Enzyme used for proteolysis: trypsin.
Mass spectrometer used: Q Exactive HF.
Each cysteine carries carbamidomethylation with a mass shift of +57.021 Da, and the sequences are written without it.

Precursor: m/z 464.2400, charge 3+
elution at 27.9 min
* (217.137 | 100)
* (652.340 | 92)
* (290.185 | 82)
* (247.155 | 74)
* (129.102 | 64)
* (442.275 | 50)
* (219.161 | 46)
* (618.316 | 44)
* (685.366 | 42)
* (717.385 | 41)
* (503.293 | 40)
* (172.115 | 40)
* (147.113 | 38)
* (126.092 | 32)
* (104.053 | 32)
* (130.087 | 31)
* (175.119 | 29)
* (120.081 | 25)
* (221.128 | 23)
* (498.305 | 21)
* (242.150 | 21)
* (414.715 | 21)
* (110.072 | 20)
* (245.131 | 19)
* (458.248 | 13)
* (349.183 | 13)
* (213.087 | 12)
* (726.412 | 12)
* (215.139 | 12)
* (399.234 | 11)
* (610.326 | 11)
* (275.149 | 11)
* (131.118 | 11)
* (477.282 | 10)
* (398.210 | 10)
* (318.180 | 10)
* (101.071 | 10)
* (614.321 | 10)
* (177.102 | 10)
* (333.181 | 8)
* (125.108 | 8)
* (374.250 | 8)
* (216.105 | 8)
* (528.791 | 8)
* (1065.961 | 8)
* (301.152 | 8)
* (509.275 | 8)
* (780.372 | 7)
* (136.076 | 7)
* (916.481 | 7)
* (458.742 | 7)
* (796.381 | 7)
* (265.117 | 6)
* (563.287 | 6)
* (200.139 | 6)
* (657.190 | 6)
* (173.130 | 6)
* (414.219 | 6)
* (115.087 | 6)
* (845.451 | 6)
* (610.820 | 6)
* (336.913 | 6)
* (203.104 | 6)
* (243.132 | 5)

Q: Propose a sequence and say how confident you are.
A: MIETAQVDERAK
Confidence: near certain

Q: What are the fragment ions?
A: 147.113 is y1 | 374.250 is y3 | 503.293 is y4 | 618.316 is y5 | 717.385 is y6 | 845.451 is y7 | 916.481 is y8 | 458.742 is y8++ | 509.275 is y9++ | 245.131 is b2 | 129.102 is y1-H2O | 130.087 is y1-NH3 | 200.139 is y2-H2O | 301.152 is y5-NH3++ | 414.219 is y7-H2O++ | 414.715 is y7-NH3++ | 217.137 is a2 | 101.071 is immonium Q | 104.053 is immonium M
Looks chimeric with: RLEVLDSTKSSR (3+), giving 175.119 is y1 | 349.183 is y3 | 399.234 is b3 | 498.305 is b4 | 726.412 is b6